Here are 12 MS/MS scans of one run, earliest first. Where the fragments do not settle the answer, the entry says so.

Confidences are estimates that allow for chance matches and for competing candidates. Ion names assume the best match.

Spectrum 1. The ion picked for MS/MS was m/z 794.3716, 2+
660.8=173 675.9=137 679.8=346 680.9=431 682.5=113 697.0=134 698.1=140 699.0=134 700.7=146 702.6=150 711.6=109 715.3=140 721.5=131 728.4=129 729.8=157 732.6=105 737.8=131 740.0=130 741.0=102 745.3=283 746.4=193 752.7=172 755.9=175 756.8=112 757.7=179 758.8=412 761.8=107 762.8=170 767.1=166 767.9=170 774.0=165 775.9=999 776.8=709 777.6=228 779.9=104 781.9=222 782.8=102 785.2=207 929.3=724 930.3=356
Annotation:
929.3: y8
930.3: y8 M+1
Peptide: WENTKPGNLDEER 60%

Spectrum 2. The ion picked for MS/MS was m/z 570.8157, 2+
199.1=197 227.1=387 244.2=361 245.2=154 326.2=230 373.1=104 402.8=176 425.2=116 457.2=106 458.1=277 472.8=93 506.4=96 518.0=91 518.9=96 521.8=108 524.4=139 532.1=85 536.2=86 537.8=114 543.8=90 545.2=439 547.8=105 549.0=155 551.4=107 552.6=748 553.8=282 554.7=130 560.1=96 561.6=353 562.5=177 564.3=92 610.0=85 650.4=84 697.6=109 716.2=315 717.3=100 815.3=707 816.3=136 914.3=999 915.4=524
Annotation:
914.3: y8
815.3: y7
915.4: y8 M+1
227.1: b2
561.6: p-H2O^2
716.2: y6
326.2: b3
199.1: a2
816.3: y7 M+1
425.2: b4
373.1: y3
717.3: y6 M+1
Peptide: ILVVNDNPEK 90%

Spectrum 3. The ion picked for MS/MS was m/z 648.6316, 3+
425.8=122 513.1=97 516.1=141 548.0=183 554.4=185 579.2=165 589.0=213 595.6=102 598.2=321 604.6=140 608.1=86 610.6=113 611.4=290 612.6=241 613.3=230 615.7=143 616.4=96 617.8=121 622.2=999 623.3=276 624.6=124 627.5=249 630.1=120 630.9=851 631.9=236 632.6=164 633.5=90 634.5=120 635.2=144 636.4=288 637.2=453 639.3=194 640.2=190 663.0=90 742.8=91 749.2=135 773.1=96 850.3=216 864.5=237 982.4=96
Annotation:
598.2: b12^2
864.5: y17^2
850.3: y8
589.0: b6
554.4: y11^2
548.0: y5 or b11^2
604.6: y12^2
749.2: y7
425.8: y8^2
742.8: y14^2
Peptide: SESGVEFTSGITSNQESGK 90%

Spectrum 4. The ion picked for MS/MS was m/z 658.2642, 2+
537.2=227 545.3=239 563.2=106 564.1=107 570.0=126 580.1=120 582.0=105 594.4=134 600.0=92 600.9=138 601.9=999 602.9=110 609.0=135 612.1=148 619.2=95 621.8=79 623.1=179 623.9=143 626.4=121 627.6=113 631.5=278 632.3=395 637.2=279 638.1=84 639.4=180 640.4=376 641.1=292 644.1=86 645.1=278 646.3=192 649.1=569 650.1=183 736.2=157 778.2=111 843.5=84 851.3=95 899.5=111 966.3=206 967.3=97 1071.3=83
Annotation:
649.1: p-H2O^2
966.3: y8
639.4: y5
736.2: y6
580.1: b4
967.3: y8 M+1
851.3: y7
Peptide: YWDDPSDDFR 90%

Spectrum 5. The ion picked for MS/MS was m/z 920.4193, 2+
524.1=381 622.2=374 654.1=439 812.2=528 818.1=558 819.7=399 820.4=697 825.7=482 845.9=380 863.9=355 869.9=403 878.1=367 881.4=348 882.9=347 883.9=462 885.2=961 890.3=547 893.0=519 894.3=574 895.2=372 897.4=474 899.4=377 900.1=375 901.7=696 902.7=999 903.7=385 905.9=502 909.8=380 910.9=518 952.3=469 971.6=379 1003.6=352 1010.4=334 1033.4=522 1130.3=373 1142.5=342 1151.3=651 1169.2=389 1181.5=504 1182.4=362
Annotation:
820.4: y13^2
1151.3: y9
894.3: y7
869.9: y14^2
524.1: y4
895.2: y7 M+1
Peptide: TVFNNLEQQLEC(cam)C(cam)GK 90%

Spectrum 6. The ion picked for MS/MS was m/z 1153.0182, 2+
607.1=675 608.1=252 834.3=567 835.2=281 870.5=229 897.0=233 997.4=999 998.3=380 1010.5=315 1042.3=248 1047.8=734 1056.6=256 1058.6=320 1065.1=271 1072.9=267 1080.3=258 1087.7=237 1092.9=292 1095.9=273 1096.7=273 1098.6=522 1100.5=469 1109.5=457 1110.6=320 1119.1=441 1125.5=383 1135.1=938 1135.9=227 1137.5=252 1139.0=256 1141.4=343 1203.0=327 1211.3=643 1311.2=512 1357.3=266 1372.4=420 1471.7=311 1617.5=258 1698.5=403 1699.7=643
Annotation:
997.4: y8
607.1: y5
1211.3: y10
834.3: y7
1698.5: b14
998.3: y8 M+1
1471.7: b12
835.2: y7 M+1
1617.5: y13
608.1: y5 M+1
Peptide: VLAQFEDMC(cam)TLYQVNC(cam)EGK 90%

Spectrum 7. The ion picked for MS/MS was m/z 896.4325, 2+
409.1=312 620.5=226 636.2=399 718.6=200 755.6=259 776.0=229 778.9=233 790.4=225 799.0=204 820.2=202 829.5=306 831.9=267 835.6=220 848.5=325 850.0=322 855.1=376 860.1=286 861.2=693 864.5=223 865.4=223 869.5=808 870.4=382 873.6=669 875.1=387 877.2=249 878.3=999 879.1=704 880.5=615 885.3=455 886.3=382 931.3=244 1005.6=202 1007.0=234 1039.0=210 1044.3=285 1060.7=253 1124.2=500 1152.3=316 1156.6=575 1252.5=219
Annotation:
1156.6: b11
636.2: y5
409.1: b4-H2O
831.9: y15^2
755.6: b7
1252.5: y11
Peptide: ELLALQSGNDDPFNMK 90%

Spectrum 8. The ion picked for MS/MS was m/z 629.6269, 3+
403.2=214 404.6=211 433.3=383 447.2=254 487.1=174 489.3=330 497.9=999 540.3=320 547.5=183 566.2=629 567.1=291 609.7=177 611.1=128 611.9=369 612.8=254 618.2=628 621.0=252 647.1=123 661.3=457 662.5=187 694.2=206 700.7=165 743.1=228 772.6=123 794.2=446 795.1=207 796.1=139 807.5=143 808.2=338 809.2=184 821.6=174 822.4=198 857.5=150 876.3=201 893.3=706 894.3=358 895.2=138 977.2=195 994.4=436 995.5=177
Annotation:
497.9: y7^2
893.3: b7
566.2: y4
661.3: b10^2
794.2: b6
994.4: y7
894.3: b7 M+1
808.2: y6
540.3: b8^2
567.1: y4 M+1
447.2: b7^2
621.0: y9^2
403.2: y3
404.6: y6^2
795.1: b6 M+1
694.2: y5
876.3: b7-NH3
809.2: y6 M+1
547.5: y8^2
995.5: y7 M+1
487.1: b4
700.7: y10^2
807.5: b12^2
647.1: b5
Peptide: LNVC(cam)C(cam)FVWNQYEVR 99%

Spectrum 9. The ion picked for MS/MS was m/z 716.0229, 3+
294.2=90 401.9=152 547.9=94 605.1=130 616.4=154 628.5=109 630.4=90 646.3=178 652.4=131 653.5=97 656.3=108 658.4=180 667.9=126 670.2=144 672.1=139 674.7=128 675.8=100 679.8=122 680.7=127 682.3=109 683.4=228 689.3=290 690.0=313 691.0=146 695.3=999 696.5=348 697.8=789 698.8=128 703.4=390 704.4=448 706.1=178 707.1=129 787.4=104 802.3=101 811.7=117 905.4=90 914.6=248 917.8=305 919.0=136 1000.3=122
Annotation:
703.4: y8
646.3: y7
616.4: b11^2
401.9: y9^2
787.4: b7-H2O
802.3: y9
Peptide: DGFPSDWNNVVLVGGASNGIK 60%

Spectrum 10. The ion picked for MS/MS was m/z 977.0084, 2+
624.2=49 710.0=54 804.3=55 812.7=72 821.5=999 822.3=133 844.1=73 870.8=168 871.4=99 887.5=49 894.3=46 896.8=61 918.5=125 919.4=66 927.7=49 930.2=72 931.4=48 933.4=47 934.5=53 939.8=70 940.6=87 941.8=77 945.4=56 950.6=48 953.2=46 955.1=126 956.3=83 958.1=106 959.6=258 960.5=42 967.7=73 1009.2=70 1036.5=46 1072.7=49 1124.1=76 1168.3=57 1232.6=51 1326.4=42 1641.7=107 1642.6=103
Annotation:
821.5: y15^2
870.8: y16^2
1641.7: y15
1642.6: y15 M+1
624.2: y6
Peptide: IVVPNFIC(cam)SSVLFSADGK 60%

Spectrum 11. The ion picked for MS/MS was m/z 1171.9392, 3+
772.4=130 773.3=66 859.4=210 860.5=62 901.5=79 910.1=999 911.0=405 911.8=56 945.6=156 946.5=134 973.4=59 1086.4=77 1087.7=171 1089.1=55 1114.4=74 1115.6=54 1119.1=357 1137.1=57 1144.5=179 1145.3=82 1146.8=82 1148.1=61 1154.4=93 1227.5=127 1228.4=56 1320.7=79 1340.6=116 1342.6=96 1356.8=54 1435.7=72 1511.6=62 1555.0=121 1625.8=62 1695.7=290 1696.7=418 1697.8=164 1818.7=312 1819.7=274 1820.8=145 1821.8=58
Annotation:
910.1: y18^2
1818.7: y18
1695.7: b17
1819.7: y18 M+1
859.4: y9
1144.5: y23^2
1087.7: y22^2
945.6: y19^2
772.4: y8
1227.5: b12
1555.0: b31^2
1340.6: b13
1342.6: y27^2
1320.7: y13
1086.4: y11
1114.4: b11
1435.7: y14
773.3: y8 M+1
860.5: y9 M+1
1511.6: b15
973.4: b20-H2O^2
1228.4: b12 M+1
1115.6: b11 M+1
Peptide: VKGTTDDLANVILGNLAPGNDDSFNISPVAVTASK 90%

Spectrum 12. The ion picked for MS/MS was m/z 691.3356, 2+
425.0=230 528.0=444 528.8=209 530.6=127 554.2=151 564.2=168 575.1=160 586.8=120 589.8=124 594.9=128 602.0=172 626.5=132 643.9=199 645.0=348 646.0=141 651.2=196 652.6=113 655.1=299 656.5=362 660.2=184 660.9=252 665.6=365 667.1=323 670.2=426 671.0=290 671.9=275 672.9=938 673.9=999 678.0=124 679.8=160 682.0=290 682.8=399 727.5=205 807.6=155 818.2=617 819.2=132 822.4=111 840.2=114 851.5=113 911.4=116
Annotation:
818.2: y6
655.1: y5
564.2: b5
554.2: y4
819.2: y6 M+1
Peptide: GYDDLYTFIFK 90%

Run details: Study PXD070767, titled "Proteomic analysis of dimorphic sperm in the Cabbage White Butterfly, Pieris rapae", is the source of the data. The sample under study is from Pieris rapae rapae. The study characterizes the sperm proteome of the Cabbage White butterfly, comparing fertilizing eupyrene sperm with anucleate apyrene sperm. Sperm morphs were separated by panning from wild-caught adult males, pooled three males per biological replicate (six per morph), and analyzed label-free with technical replicates. Sample details: health: wild-caught adult male. Peptides were produced with trypsin as the protease. Measured on Orbitrap Fusion Lumos (CID). Expect fragment mass errors of up to 0.5 m/z.